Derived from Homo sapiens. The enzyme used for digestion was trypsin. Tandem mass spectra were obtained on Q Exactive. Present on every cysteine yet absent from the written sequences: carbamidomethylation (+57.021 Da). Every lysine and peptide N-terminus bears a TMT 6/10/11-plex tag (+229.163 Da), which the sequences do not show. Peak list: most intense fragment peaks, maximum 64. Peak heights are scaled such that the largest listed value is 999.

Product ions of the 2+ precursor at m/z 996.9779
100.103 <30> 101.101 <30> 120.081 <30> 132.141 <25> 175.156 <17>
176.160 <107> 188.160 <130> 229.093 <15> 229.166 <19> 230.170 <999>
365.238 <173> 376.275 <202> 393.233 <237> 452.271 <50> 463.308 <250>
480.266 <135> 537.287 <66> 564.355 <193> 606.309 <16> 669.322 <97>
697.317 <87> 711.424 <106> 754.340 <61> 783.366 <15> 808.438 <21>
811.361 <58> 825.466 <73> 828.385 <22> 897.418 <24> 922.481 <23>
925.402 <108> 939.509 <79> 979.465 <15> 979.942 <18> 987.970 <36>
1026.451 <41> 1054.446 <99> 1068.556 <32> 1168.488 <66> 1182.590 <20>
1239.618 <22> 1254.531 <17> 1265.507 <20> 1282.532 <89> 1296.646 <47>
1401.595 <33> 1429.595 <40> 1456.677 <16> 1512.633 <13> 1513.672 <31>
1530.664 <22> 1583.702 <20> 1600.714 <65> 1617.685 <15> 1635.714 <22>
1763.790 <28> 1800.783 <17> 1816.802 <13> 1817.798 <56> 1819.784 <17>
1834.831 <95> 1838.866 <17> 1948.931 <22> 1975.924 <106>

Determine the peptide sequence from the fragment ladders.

Precursor m/z 996.9779, charge 2+, neutral mass 1991.941 Da.

From the C-terminus, the y series, with water plus one proton (19.018) as its origin:
y1 376.275: +357.257 = K(+229.16)
y2 463.308: +87.033 = S
y3 564.355: +101.047 = T
y4 711.424: +147.069 = F
y5 825.466: +114.042 = N
y6 939.509: +114.043 = N
y7 1068.556: +129.047 = E
y8 1182.590: +114.034 = N
y9 1239.618: +57.028 = G
y10 1296.646: +57.028 = G
y11 1456.677: +160.031 = C(+57.02)
y13 1600.714: +144.037 = maybe G + S; order not shown
Step from the last y ion to MH+: 392.23 = Y with the terminal +229.16

b fragments, read from the N-terminus, starting with one proton (1.007):
b1 393.233: +392.226 = Y with the terminal +229.16
b2 480.266: +87.033 = S
b3 537.287: +57.021 = G
b4 697.317: +160.030 = C(+57.02)
b5 754.340: +57.023 = G
b6 811.361: +57.021 = G
b7 925.402: +114.041 = N
b8 1054.446: +129.044 = E
b9 1168.488: +114.042 = N
b10 1282.532: +114.044 = N
b11 1429.595: +147.063 = F
b13 1617.685: +188.090 = maybe S + T; order not shown
Delta (MH+ - H2O - last b): 357.25 = K(+229.16)

The matched peptide is YSGCGGNENNFTSK, calculated mass 1991.941 Da.

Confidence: 99%
Assignments: 120.081 imm F, 229.093 internal NN, 230.170 intact tag, 365.238 a1, 376.275 y1, 393.233 b1, 452.271 a2, 463.308 y2, 480.266 b2, 537.287 b3, 564.355 y3, 669.322 a4, 697.317 b4, 711.424 y4, 754.340 b5, 783.366 a6, 808.438 y5-NH3, 811.361 b6, 825.466 y5, 922.481 y6-NH3, 925.402 b7, 939.509 y6, 987.970 precursor-H2O++, 1026.451 a8, 1054.446 b8, 1068.556 y7, 1168.488 b9, 1182.590 y8, 1239.618 y9, 1254.531 a10, 1265.507 b10-NH3, 1282.532 b10, 1296.646 y10, 1429.595 b11, 1456.677 y11, 1512.633 b12-H2O, 1583.702 y13-NH3, 1600.714 y13, 1617.685 b13